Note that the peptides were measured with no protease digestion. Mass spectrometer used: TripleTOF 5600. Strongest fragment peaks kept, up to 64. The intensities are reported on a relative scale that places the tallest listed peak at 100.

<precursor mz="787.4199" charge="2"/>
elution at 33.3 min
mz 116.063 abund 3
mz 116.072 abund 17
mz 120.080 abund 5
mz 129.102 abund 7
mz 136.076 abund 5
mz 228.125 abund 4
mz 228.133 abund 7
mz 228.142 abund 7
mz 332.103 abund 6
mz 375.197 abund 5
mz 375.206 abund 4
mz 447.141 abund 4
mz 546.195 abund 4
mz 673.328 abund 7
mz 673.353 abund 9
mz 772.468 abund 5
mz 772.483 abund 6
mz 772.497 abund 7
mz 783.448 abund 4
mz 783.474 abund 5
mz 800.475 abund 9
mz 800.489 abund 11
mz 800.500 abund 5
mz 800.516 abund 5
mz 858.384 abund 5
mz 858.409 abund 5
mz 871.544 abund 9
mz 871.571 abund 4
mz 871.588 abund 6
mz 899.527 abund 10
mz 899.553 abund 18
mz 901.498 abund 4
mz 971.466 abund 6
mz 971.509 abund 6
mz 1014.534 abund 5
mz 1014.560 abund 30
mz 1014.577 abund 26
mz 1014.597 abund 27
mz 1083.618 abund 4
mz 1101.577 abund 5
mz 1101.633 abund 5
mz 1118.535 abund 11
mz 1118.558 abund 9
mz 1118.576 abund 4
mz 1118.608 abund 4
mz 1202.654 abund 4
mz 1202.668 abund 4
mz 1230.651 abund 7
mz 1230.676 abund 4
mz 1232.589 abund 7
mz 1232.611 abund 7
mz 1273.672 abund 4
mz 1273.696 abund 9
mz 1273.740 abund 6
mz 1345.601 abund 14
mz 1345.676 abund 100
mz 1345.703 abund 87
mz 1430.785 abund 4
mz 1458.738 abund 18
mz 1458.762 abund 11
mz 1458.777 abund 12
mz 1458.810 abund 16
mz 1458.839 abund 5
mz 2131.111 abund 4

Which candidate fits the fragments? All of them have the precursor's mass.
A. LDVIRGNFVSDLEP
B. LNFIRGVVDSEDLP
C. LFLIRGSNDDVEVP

B, LNFIRGVVDSEDLP. b and y ions with a match: 6 for A, 11 for B and 5 for C.

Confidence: 0.99
Peak identities: b12 1345.676; b9 1014.577; b8 899.553; y1 116.072; b13 1458.762; b12^2+ 673.353; a8 871.544; b7 800.475; b2 228.133; b11 1230.651; a7 772.483; immonium F 120.080; b10 1101.633; b3 375.206; b10-18 1083.618; b7-17 783.448; a13 1430.785; internal DSED 447.141; a11 1202.654